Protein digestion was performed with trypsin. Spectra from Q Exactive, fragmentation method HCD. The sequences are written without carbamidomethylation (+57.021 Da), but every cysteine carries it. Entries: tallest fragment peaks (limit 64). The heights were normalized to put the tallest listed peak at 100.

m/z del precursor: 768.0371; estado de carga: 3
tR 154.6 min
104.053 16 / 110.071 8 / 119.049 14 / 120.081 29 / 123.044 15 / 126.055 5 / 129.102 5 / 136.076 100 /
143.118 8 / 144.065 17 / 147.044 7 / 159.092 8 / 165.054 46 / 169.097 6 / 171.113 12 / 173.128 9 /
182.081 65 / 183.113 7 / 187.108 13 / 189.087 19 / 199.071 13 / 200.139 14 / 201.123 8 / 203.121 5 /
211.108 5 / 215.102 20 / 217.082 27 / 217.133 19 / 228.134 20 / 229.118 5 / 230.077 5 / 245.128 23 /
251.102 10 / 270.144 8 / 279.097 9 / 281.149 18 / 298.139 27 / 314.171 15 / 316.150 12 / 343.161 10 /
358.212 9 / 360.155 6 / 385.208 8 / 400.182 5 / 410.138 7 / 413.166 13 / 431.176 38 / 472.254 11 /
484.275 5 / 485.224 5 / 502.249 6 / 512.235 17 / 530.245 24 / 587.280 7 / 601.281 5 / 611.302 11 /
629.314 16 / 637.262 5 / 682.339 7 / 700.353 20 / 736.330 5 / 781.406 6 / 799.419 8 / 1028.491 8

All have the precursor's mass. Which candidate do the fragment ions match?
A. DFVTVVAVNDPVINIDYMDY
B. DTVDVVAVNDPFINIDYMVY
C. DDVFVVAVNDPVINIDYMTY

B
Matches among the b and y ions: 1 for A, 10 for B and 1 for C.

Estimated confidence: 0.99
Peak assignments:
mz,ion
136.076,Y immonium
182.081,y1+
431.176,b4+
120.081,F immonium
217.082,b2+
298.139,b3-H2O+
530.245,b5+
245.128,int PF
215.102,int VD
228.134,int IN
700.353,b7+
189.087,a2+
217.133,int PF-CO
281.149,y2+
512.235,b5-H2O+
629.314,b6+
104.053,M immonium
314.171,int VDV
200.139,int IN-CO
187.108,int VD-CO
413.166,b4-H2O+
199.071,b2-H2O+
316.150,b3+
171.113,int VA
472.254,int PFIN
611.302,b6-H2O+
343.161,int NID
251.102,int DY-CO
173.128,int TV-CO
358.212,int PFI
279.097,int DY
385.208,int DVVA
201.123,int TV
799.419,b8+
143.118,int VA-CO
1028.491,b10+
183.113,int TV-H2O
682.339,b7-H2O+
410.138,int DYM
360.155,int DPF
781.406,b8-H2O+
502.249,a5+
400.182,int AVND
230.077,int ND
229.118,int ID